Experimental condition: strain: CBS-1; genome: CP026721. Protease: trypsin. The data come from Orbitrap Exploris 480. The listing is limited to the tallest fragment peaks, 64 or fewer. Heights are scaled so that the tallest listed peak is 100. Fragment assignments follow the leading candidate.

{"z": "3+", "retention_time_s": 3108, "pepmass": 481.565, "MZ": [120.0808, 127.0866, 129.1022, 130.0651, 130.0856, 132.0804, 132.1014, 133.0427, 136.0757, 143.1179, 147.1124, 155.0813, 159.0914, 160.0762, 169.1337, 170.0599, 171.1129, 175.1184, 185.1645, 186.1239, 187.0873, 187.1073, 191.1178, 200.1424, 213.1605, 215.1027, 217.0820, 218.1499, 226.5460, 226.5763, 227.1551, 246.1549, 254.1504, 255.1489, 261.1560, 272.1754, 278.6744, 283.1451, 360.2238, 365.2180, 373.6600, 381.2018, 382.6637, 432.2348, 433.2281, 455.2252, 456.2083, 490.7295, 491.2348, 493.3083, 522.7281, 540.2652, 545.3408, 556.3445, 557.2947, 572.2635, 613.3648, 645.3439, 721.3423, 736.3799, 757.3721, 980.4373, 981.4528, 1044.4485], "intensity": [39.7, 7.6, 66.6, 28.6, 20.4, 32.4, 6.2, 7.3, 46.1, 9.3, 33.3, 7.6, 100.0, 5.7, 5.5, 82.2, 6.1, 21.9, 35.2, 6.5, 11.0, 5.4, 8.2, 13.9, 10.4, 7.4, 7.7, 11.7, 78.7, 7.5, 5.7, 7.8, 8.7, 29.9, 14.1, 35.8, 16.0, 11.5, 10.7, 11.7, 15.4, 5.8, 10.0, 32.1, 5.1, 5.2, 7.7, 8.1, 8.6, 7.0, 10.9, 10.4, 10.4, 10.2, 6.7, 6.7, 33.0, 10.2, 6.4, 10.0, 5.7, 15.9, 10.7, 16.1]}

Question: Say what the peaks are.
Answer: 159.0914 imm W; 129.1022 y1-H2O; 120.0808 imm F; 272.1754 a2; 147.1124 y1; 130.0856 y1-NH3; 1044.4485 y8; 218.1499 y2; 365.2180 y3; 522.7281 y8++; 540.2652 y9-CH4SO++; 736.3799 y6-CH4SO; 491.2348 y8-CH4SO++ 13C; 490.7295 y8-CH4SO++; 456.2083 y7-H2O++; 133.0427 imm C(cam); 493.3083 y4; 572.2635 y9++

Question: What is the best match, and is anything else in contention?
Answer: WLVDEC[Carbamidomethyl]M[Oxidation]KFAK, 0.99

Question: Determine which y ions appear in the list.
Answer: y1, y2, y3, y4, y8 and y9.